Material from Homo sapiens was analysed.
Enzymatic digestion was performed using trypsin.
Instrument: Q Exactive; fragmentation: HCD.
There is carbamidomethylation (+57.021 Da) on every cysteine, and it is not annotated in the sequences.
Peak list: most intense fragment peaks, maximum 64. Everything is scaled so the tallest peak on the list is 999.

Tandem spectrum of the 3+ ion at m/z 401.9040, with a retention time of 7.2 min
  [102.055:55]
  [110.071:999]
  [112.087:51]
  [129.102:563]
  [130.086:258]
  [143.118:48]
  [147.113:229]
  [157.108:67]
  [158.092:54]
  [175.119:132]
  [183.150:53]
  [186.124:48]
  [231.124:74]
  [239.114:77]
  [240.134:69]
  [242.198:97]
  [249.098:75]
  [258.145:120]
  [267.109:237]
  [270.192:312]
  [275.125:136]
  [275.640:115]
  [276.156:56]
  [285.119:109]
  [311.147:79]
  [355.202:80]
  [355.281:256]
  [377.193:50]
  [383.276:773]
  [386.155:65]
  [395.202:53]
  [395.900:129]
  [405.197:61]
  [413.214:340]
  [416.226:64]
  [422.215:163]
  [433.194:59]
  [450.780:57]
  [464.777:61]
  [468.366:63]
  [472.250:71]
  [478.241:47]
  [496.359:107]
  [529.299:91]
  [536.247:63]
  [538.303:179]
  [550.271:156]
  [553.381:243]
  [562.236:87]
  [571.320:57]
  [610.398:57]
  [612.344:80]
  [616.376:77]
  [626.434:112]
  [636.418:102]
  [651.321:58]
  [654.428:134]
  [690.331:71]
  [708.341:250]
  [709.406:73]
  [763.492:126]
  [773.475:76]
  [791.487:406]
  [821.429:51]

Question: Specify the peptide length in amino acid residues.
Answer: Length: 10 residues.

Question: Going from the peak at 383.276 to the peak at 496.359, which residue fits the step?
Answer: Peak-to-peak difference 113.083; matches leucine or isoleucine (L/I), residue mass 113.084.

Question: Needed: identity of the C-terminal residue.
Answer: K, lysine.

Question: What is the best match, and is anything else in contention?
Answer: RIILGTHHEK
Reliability: 99%

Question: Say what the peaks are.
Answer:
110.07 → imm H
383.28 → b3
129.10 → y1-H2O
791.49 → b7
413.21 → y3
270.19 → b2
130.09 → y1-NH3
355.28 → a3
708.34 → y6
553.38 → b5
267.11 → int(HE)
147.11 → y1
550.27 → y4
275.13 → int(HH)
654.43 → b6
395.90 → precursor-H2O+++
763.49 → a7
258.15 → y2-H2O
275.64 → y4++
626.43 → a6
496.36 → b4
636.42 → b6-H2O
242.20 → a2
529.30 → b9++
239.11 → int(TH)
773.48 → b7-H2O
249.10 → int(HE-H2O)
690.33 → y6-H2O
468.37 → a4
464.78 → b8++
433.19 → int(GTHH)
651.32 → y5
276.16 → y2
102.06 → imm E
395.20 → y3-H2O
821.43 → y7
112.09 → imm R-NH3

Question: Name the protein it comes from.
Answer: Huntingtin-interacting protein 1-related protein (HIP1R, O75146), residues 53 to 62.

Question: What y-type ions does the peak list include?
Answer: y1, y2, y3, y4, y5, y6 and y7.

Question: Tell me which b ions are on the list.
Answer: b2, b3, b4, b5, b6, b7, b8 and b9.

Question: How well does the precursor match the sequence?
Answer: The calculated value is m/z 401.9034, and the resulting error is +1.5 ppm.